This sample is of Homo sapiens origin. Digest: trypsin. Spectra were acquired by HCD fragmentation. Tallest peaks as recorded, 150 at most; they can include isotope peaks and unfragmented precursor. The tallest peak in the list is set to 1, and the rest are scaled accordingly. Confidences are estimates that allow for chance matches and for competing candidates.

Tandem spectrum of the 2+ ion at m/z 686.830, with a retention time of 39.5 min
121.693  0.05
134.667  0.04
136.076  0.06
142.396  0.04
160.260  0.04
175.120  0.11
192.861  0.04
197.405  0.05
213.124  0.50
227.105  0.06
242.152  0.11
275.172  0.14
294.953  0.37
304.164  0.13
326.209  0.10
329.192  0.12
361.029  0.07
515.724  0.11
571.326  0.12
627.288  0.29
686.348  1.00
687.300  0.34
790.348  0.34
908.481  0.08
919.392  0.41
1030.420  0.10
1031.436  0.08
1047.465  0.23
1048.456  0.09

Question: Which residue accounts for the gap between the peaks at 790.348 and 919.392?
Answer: It works out to 129.044, which fits glutamate (E) (residue mass 129.043).

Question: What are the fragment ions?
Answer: y1 (175.12); y2 (304.16); y5 (627.29); y6 (790.35); y7 (919.39); y8 (1047.47); b2 (213.12); b3 (326.21); y8-NH3 (1030.42); y8-NH3(2+) (515.72); int(LQ) (242.15); imm Y (136.08)

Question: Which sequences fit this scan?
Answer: [+42.0106]-AVLQEYGHEER (near certain, 99%)

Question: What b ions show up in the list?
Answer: b2 and b3.

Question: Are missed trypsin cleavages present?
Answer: None present.

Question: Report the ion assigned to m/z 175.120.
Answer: The peak at m/z 175.120 comes from y1, that is, the last residue (R), charge 1+.

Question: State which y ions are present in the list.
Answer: y1, y2, y5, y6, y7 and y8.